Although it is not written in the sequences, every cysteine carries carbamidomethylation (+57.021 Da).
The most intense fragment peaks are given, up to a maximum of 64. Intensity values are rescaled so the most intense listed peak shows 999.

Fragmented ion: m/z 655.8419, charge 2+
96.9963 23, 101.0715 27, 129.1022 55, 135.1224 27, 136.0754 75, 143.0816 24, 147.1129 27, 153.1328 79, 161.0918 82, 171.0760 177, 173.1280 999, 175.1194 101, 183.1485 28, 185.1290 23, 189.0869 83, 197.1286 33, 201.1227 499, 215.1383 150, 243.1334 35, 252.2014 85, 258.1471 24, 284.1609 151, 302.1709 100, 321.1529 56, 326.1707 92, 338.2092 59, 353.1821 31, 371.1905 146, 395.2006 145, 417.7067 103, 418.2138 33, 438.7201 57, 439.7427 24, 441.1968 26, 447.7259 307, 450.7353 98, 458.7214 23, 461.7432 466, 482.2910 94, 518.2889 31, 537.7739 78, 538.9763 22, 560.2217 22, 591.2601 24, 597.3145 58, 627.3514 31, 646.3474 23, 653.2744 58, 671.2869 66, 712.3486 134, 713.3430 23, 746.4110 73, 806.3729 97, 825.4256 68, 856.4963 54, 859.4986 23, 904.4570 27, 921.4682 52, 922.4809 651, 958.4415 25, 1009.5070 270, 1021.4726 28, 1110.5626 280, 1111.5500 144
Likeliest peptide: SLTSPLDDTEVK(+6.02)
Assignment confidence: very strong
Modified residues: a heavy SILAC label on K12
Molecular formula: C49[13C]6H93N13O23
Error: -1.2 ppm
Cleavages seen: 9 of 11
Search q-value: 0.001
Protein's organism: Mus musculus
Ions assigned: 135.1224 y1-18, 153.1328 y1, 161.0918 internal TS-28, 171.0760 internal TS-18, 173.1280 a2, 189.0869 internal TS, 197.1286 internal LT-18, 201.1227 b2, 215.1383 internal LT, 252.2014 y2, 284.1609 b3-18, 302.1709 b3, 326.1707 internal PLD, 371.1905 b4-18, 441.1968 internal PLDD, 461.7432 y8^2, 482.2910 y4, 597.3145 y5, 671.2869 internal PLDDTE, 712.3486 y6, 825.4256 y7, 922.4809 y8, 1009.5070 y9, 1110.5626 y10

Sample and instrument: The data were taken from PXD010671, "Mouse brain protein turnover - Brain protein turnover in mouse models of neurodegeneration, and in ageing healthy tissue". The sample was obtained from Mus musculus. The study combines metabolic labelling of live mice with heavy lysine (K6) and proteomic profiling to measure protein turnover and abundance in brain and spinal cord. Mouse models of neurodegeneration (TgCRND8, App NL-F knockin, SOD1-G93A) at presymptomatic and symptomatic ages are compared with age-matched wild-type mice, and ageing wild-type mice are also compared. Experimental condition: medium: heavy lysine (13C6-lysine) diet. Enzymatic digestion was performed using trypsin. MS2 spectra: HCD, acquired on Q Exactive.